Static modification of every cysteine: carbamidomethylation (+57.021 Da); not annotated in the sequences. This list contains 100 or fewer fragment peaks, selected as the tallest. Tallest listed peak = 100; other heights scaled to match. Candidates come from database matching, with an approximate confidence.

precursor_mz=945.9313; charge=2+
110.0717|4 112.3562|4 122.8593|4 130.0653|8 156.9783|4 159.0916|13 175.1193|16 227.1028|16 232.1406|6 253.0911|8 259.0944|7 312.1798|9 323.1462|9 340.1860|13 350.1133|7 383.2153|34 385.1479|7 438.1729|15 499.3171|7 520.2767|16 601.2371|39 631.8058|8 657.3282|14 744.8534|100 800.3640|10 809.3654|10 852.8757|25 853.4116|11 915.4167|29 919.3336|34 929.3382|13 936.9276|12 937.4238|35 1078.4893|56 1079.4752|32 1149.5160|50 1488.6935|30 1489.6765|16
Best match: WSQ(deam)PELAYEEHHAHR
Reliability: 0.99
Elemental formula: C84H115N25O26; Precursor mass error: +1.9 ppm; From protein: Xaa-Arg dipeptidase (PM20D2, Q8IYS1); Species: Homo sapiens; Observed mass: 1889.848 Da
Matched peaks:
- 110.0717: imm(H)
- 159.0916: imm(W)
- 175.1193: y1
- 227.1028: Q(deam)P internal
- 259.0944: EE internal
- 312.1798: y2
- 340.1860: PEL internal
- 383.2153: y3
- 385.1479: b3-H2O
- 520.2767: y4
- 631.8058: y10²⁺
- 657.3282: y5
- 744.8534: y12²⁺
- 800.3640: y13-H2O²⁺
- 809.3654: y13²⁺
- 852.8757: y14²⁺
- 915.4167: y7
- 936.9276: p-H2O²⁺
- 937.4238: p-NH3²⁺
- 1078.4893: y8
- 1149.5160: y9
- 1488.6935: y12

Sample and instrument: Species sampled: Homo sapiens. Fragment ions were generated by HCD.